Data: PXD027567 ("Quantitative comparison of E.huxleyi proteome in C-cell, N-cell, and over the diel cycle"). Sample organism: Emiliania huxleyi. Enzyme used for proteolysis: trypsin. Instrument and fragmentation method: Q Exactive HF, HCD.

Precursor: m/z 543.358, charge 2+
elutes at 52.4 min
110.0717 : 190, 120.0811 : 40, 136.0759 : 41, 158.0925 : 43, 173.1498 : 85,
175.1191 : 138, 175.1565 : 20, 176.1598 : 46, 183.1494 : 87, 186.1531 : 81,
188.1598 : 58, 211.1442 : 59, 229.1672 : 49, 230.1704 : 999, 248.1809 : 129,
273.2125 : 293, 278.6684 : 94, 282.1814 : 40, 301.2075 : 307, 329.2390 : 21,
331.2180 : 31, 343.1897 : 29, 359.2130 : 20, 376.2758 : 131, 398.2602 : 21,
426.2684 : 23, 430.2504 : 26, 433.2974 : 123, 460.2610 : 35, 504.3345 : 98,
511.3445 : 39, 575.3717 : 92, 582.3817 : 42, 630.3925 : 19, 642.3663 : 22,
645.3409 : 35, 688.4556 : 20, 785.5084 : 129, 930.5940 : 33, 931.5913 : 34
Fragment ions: y1 +K(tmt) (376.2758), y2 +G (433.2974), y3 +A (504.3345), y4 +A (575.3717), y5 +L (688.4556), y6 +P (785.5084), b1 +(tmt)-A (301.2075), b2 +P (398.2602), b3 +L (511.3445), b4 +A (582.3817), a1 (273.2125), int. PLA (282.1814), tag ion (230.1704)
Proposed peptide: (tmt)-APLAAGK(tmt)
Assignment confidence: 0.99
Close rivals: none close
Molecular formula: C44[13C]8H90N10[15N]2O12; Theoretical neutral mass: 1084.7010 Da; Explained intensity: 61%; Neutral mass: 1084.701 Da; Residues the ladder does not order: none